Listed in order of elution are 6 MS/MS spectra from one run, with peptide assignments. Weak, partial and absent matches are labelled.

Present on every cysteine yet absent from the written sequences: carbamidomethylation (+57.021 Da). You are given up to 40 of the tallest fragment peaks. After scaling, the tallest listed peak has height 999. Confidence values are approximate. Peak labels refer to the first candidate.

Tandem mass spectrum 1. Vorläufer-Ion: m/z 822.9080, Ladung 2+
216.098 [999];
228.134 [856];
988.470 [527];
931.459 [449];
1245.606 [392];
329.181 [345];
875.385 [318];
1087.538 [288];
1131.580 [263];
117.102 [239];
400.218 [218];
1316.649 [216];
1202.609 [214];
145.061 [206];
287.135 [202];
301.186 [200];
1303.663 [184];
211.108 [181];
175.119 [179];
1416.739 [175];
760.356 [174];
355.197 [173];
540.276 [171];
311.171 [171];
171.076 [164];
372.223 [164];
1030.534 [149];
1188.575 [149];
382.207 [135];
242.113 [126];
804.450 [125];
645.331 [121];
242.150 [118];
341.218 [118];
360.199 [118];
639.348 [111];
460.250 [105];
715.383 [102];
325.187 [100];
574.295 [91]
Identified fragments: nothing assigned
First choice: unassigned

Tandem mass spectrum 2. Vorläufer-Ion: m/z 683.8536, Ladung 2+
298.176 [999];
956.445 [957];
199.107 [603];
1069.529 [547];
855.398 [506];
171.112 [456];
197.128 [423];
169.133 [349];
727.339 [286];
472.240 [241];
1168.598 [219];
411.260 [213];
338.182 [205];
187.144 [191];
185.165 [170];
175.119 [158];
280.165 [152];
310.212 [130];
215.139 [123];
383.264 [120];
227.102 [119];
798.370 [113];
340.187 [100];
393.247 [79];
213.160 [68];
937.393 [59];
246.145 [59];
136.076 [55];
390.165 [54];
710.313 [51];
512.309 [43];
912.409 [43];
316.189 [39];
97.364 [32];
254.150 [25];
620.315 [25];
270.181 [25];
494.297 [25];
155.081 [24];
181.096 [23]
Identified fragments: nothing assigned
First choice: no confident match

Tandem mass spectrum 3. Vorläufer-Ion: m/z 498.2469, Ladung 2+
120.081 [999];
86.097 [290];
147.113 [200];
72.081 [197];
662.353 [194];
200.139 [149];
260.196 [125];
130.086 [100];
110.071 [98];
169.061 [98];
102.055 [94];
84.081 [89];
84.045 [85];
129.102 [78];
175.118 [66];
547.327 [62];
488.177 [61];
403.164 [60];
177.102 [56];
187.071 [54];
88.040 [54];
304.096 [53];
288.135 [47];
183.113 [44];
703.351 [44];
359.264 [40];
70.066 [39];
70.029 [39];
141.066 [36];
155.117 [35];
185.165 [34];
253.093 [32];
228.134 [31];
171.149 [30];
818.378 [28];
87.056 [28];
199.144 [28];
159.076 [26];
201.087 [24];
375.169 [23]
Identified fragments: nothing assigned
First choice: none found

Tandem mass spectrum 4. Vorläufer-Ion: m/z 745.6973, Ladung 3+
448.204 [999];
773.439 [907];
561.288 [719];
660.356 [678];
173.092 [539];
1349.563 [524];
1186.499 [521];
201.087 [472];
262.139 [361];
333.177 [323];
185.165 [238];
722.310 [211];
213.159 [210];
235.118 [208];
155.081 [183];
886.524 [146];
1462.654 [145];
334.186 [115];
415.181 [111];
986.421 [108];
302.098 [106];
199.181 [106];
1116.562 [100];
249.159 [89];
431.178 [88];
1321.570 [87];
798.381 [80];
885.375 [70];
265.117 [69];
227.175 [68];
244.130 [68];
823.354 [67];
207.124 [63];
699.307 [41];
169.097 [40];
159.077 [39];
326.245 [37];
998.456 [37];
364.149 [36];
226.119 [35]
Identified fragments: nothing assigned
First choice: no confident match
Several fragments fit a peptide of similar m/z: AEYTPHVDTGDYIIVLNADK (3+), giving 201.087: b2, 262.139: y2, 333.177: y3, 364.149: b3, 699.307: b6, 798.381: b7, 1186.499: b11, 1349.563: b12, 1462.654: b13

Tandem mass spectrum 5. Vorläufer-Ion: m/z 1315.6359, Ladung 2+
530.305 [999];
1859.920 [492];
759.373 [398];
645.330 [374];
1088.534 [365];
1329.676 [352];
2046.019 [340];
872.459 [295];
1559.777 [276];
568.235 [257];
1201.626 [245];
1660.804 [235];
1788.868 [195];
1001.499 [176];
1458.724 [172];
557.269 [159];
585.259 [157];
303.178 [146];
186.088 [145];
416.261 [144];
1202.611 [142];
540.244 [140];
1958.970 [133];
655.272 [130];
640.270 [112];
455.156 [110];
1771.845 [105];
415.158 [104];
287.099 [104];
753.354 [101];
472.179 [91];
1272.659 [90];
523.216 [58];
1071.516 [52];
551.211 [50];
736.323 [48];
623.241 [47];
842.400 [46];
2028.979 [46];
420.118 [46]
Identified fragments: nothing assigned
First choice: not identified

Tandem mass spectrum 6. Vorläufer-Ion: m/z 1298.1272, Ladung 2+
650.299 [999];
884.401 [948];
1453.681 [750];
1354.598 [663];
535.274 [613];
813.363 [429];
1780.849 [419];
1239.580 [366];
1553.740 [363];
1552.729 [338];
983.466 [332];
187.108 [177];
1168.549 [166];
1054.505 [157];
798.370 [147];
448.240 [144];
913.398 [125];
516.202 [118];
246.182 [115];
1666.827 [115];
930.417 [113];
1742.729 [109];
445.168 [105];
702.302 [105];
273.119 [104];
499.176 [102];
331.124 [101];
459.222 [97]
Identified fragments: nothing assigned
First choice: unassigned

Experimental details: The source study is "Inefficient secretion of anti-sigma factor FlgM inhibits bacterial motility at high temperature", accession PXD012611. Material from Escherichia coli was analysed. Recorded for this sample: run type: fraction series; material: cells; pool: peptides of all growth temperatures (37°C and 42°C); extract: high pH reversed-phase peptide fraction. The proteins underwent trypsin digestion. Tandem mass spectra were obtained on Q Exactive.